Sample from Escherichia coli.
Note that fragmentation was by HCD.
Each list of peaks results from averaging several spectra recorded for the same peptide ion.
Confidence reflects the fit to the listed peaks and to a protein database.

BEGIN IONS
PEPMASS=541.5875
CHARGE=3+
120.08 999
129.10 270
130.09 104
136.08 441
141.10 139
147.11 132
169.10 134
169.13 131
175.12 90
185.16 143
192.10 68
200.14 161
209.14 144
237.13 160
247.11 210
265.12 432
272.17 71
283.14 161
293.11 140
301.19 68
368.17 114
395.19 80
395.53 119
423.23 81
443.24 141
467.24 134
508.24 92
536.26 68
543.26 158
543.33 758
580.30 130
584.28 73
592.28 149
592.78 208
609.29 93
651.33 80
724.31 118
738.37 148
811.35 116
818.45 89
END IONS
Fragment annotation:
y1 147.11
y3 423.23
y5 609.29
b2 237.13
b3 368.17
b4 467.24
b11++ 543.26
y1-H2O 129.10
y1-NH3 130.09
b5-H2O 536.26
a2 209.14
Imm-F 120.08
Best candidate: HVMVSTGTSNADFEK, 99%
Elemental formula: C68H107N19O25S; Explained intensity: 34%; Cleavages seen: 7 of 14; Stretches of unproven order: H1-V2, S5-N10, F13-E14